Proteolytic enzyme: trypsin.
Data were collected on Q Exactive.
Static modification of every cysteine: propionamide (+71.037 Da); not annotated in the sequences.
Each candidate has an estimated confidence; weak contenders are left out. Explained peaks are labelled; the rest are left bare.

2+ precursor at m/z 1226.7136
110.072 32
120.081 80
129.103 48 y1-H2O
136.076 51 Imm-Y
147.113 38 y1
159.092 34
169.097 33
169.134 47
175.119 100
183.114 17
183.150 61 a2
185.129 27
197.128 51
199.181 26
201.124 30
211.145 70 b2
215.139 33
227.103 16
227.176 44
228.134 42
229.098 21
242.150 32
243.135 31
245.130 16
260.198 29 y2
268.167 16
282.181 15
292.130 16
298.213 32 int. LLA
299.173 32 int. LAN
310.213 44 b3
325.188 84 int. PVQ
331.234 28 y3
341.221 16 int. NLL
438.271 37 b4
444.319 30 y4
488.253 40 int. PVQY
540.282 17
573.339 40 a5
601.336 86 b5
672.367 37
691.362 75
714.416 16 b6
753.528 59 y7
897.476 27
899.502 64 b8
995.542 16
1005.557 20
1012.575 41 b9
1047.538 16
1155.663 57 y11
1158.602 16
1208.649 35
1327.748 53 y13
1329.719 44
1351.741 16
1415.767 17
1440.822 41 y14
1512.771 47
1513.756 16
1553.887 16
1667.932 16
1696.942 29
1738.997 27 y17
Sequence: IPVQYLANLLTAGDTEPVLLALK
Probability: 99%
PTMs: none
Molecular formula: C114H190N26O33
Monoisotopic mass: 2451.3989 Da
Mass error: +5.6 ppm
Matched intensity: 48%
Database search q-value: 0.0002
Measured neutral mass: 2451.413 Da